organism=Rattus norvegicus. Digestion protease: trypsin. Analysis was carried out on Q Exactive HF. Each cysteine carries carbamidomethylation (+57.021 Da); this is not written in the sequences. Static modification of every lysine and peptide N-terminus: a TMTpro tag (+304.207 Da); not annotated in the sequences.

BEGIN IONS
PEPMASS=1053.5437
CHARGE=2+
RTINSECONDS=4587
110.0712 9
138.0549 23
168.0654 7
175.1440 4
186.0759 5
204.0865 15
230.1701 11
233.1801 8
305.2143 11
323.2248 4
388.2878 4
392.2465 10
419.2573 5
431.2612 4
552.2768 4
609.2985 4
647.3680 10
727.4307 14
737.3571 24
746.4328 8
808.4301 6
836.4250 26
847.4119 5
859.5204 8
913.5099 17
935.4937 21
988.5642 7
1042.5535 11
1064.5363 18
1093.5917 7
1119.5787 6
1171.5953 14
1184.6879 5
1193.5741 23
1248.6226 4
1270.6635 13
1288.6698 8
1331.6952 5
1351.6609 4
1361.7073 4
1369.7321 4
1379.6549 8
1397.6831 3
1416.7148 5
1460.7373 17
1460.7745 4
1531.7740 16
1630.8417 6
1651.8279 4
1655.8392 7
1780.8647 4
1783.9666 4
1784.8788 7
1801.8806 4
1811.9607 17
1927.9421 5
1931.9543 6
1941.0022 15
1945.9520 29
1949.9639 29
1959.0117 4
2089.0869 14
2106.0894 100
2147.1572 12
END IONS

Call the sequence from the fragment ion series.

Precursor m/z 1053.5437 at 2+ works out to 2105.073 Da neutral mass.

The y series is read from the C-terminus and starts from water plus a proton (19.018):
y 727.4307: +708.4129 = an unresolved gap
y 913.5099: +186.0792 = W
y 1042.5535: +129.0436 = E
y 1171.5953: +129.0418 = E
y 1270.6635: +99.0682 = V
y 1369.7321: +99.0686 = V
Remaining mass between the last y ion and MH+: 736.35 = an unresolved gap

In the b series, reading runs from the N-terminus and begins at a proton (1.007):
b1 392.2465: +391.2392 = S with the terminal +304.21
b2 552.2768: +160.0303 = C(+57.02)
b3 609.2985: +57.0217 = G
b4 737.3571: +128.0586 = Q
b5 836.4250: +99.0679 = V
b6 935.4937: +99.0687 = V
b7 1064.5363: +129.0426 = E
b8 1193.5741: +129.0378 = E
b9 1379.6549: +186.0808 = W
b10 1811.9607: +432.3058 = K(+304.21)
b11 1941.0022: +129.0415 = E
Going from the last b ion to the whole peptide (MH+ minus water): 147.07 = F

Calculated mass 2105.075 Da; matched peptide SCGQVVEEWKEF.

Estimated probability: 99%
What each peak is: precursor = 2106.0894, b5 = 836.4250, b4 = 737.3571, b8 = 1193.5741, b6 = 935.4937, b7 = 1064.5363, y4 = 913.5099, b10 = 1811.9607, b11 = 1941.0022, y3 = 727.4307, y6 = 1171.5953, y7 = 1270.6635, tag ion = 305.2143, y5 = 1042.5535, b1 = 392.2465, b9 = 1379.6549, a5 = 808.4301, y8 = 1369.7321, b3 = 609.2985, b2 = 552.2768, a9 = 1351.6609, a10 = 1783.9666